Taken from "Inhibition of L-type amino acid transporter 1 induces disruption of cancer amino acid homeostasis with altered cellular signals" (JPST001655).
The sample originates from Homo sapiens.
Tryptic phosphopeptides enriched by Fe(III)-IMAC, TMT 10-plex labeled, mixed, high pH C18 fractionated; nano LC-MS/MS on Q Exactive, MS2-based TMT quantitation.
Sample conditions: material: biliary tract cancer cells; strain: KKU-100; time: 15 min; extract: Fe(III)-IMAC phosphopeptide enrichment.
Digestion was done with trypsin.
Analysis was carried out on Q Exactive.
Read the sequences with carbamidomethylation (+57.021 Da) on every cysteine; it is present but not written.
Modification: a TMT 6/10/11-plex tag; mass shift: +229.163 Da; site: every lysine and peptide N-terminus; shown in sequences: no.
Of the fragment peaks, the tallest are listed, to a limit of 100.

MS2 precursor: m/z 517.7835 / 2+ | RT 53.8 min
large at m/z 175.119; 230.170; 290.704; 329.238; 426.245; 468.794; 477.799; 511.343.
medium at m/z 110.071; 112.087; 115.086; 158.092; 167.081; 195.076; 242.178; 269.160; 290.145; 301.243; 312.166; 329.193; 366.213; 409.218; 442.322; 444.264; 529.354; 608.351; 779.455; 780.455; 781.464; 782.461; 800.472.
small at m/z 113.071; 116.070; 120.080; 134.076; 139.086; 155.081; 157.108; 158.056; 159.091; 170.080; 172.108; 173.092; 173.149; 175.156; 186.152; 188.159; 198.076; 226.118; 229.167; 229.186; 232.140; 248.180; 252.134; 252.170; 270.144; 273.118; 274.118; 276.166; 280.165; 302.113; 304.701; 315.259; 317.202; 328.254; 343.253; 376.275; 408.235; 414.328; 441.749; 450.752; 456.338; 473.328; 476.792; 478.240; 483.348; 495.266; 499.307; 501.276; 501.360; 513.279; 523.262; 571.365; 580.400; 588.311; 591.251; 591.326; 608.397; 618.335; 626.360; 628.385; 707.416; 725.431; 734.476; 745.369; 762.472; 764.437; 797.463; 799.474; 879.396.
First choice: VLS[Phospho]PPGR 99%
Mods: phosphorylation on S3
Calculated monoisotopic mass: 1033.5524 Da
Matched intensity: 48%
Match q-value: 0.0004
Precursor neutral mass: 1033.552 Da
Residues whose order the peaks leave open: none
Peak annotations:
- 175.119: y1
- 232.140: y2
- 329.193: y3
- 426.245: y4
- 329.238: b1
- 442.322: b2
- 157.108: y1-H2O
- 158.092: y1-NH3
- 312.166: y3-NH3
- 408.235: y4-H2O
- 409.218: y4-NH3
- 495.266: y5-H3PO4
- 608.351: y6-H3PO4
- 511.343: b3-H3PO4
- 608.397: b4-H3PO4
- 762.472: b6-H3PO4
- 301.243: a1
- 414.328: a2
- 468.794: precursor-H3PO4^2
- 252.134: internal PPG
- 112.087: imm R-NH3
- 230.170: cleaved tag